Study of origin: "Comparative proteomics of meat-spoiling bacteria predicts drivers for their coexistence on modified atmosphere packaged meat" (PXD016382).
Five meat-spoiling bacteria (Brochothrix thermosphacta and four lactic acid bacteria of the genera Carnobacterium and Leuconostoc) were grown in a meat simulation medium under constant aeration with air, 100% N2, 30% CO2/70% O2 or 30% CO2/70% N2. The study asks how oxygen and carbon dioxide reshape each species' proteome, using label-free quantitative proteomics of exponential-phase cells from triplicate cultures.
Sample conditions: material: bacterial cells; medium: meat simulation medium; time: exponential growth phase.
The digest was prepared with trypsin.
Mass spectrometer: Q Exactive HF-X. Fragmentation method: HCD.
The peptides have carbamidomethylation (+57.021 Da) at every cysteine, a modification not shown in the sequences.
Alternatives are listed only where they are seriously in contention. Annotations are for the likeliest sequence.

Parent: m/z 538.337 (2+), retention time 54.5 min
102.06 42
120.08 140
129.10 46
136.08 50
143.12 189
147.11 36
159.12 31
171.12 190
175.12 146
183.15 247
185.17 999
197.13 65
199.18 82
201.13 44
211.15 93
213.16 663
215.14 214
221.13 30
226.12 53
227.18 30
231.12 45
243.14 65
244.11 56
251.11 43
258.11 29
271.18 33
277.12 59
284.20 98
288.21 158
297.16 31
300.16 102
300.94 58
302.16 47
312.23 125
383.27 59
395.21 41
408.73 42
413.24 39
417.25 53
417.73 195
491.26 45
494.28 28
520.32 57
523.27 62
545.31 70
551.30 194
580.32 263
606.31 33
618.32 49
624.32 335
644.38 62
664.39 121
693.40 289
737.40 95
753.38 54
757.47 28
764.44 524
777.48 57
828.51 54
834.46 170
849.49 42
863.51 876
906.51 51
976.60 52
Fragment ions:
  102.06 E immonium
  136.08 Y immonium
  143.12 int(VA-28)
  171.12 int(VA)
  175.12 y(1)
  185.17 a(2)
  213.16 b(2)
  215.14 int(EL-28)
  243.14 int(EL)
  271.18 y(2)-17
  284.20 int(IVA)
  288.21 y(2)
  312.23 b(3)
  383.27 b(4)
  417.25 y(3)
  580.32 y(4)
  693.40 y(5)
  764.44 y(6)
  863.51 y(7)
  976.60 y(8)
Ranking:
1. VIVALYELR, 99%
Modifications: none; Elemental formula: C51H86N12O13; Calculated monoisotopic mass: 1074.6437 Da; Intensity explained: 61%; Protein match: Iron ABC transporter permease (BTBSAS_10009, A0A1D2KSE5); Position in protein: 50-58; Precursor neutral mass: 1074.659 Da
Probable second peptide in the scan: FTALVVVGDR [z=2] - y(5) 545.31, y(6) 644.38, y(7) 757.47, y(8) 828.51